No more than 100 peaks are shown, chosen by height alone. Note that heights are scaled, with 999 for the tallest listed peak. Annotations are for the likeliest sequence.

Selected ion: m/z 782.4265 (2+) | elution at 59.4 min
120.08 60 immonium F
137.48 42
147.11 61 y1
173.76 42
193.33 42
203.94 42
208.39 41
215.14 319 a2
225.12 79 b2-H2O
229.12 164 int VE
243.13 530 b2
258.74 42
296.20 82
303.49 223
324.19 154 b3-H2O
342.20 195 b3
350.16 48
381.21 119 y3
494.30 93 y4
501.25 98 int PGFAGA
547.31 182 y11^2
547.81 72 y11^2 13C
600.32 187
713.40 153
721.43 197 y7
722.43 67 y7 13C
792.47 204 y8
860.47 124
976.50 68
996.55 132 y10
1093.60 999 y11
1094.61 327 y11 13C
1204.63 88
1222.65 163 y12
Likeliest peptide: ELVEPGFAGAVIFSK
Reliability: 99%
Other candidates: -
Monoisotopic mass: 1562.8344 Da
Explained intensity: 77%
Cleavages seen: 9 of 14
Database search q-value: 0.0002
Protein match: Phosphoribosylformylglycinamidine synthase (Pfas, P35421)

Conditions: The sample originates from Drosophila melanogaster. The sample: material: cultured cells; medium: Schneider's Drosophila medium; time: 48 h. Digest: trypsin. How were the spectra acquired? On Q Exactive HF, using HCD.